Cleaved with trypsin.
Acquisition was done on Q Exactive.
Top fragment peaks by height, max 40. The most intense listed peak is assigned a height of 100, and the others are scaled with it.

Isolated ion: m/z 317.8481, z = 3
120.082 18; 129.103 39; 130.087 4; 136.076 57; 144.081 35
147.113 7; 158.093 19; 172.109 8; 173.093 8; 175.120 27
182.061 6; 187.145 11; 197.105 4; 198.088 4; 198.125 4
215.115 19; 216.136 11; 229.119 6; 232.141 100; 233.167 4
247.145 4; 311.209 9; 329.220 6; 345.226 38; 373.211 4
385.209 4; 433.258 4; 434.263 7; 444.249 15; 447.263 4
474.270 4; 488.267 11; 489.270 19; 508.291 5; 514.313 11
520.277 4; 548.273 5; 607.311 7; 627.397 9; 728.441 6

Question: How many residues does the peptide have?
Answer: Residue count: 8.

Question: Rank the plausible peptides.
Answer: SKLDYLGR
Match probability: 98%

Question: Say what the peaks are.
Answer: 136.076 [imm Y], 158.093 [y1-NH3], 175.120 [y1], 198.125 [b2-H2O], 215.115 [y2-NH3], 216.136 [b2], 229.119 [internal-LD], 232.141 [y2], 311.209 [b3-H2O], 329.220 [b3], 345.226 [y3], 444.249 [b4], 508.291 [y4], 520.277 [internal-KLDY], 607.311 [b5]

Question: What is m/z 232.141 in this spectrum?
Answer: Ion y2 is the peak at m/z 232.141: the last 2 residues (GR), charge 1+.